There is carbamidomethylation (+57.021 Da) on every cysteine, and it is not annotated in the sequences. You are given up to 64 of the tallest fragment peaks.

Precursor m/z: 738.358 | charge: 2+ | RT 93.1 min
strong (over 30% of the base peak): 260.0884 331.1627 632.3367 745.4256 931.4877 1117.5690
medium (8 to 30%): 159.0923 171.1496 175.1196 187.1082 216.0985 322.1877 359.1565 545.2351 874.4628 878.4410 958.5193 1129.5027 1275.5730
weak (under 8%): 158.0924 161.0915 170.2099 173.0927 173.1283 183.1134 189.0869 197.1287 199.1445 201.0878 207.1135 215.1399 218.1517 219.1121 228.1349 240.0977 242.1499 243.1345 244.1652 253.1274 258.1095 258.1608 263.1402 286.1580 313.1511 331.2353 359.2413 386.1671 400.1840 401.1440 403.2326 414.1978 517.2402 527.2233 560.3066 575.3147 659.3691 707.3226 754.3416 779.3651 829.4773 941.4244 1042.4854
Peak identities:
260.0884	b3
931.4877	y9
1117.5690	y10
632.3367	y6
745.4256	y7
331.1627	a4
159.0923	Imm-W
175.1196	y1
874.4628	y8
359.1565	b4
545.2351	b5
359.2413	y3
575.3147	y5
517.2402	a5
215.1399	int(EL-CO)
527.2233	b5-H2O
258.1608	int(VW-CO)
243.1345	int(EL)
286.1580	int(VW)
201.0878	int(EA)
158.0924	y1-NH3
173.0927	int(EA-CO)
First choice: SGDVWGELGSEALR
P(correct): 0.99
PTMs: none | Elemental formula: C63H98N18O23 | Calculated monoisotopic mass: 1474.7052 Da | Intensity explained: 69% | Protein match: Coatomer subunit alpha (COP1, B8C5Y5) | Protein positions: 702-715

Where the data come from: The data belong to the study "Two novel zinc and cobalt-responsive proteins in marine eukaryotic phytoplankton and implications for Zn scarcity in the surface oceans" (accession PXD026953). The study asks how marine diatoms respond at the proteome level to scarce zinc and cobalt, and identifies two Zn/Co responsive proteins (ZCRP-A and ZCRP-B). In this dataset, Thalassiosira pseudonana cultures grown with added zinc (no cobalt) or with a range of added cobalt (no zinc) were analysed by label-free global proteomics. Log-phase biomass pooled from duplicate cultures; SDS/HEPES lysis, DTT/iodoacetamide, magnetic bead (SP3-like) cleanup, overnight trypsin digestion; reverse-phase LC-MS/MS on a Q Exactive, technical triplicate injections, spectral counting. Sample conditions: organism: Thalassiosira pseudonana; strain: CCMP1335; material: whole cells; treatment: cobalt added (no zinc); time: log phase; medium: EDTA-buffered trace metal seawater medium. The digestion used trypsin. What were the spectra measured on? Q Exactive.